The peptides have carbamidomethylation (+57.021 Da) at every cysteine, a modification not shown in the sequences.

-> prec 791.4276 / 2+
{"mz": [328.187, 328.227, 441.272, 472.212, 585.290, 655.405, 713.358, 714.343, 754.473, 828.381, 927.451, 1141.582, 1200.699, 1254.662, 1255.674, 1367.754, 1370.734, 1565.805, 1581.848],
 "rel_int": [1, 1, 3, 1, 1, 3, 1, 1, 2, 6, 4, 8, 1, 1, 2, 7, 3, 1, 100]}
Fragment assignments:
1581.848 precursor
1141.582 y8
1367.754 y10
828.381 y6
927.451 y7
655.405 b5
441.272 b4
754.473 b6
1255.674 y9 iso1
472.212 y3
328.187 b3
713.358 y5
585.290 y4
1254.662 y9
Ranking: {"DVIIK(hib)VDQICHR": "probable"}
Chemical formula: C68H116N20O21S
Mass error: +3.9 ppm
Share of listed intensity explained: 94%
From protein: SUMO-activating enzyme subunit 1 (Sae1, Q9R1T2)
Protein's organism: Mus musculus
Observed mass: 1580.841 Da
Residues the ladder does not order: D1-V2, C10-R12

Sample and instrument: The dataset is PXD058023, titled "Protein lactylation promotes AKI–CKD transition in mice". Sample: Mus musculus. The digestion used trypsin. Spectra from timsTOF Pro. Multiply charged fragments may be listed at their singly charged m/z, since the data were charge-deconvoluted.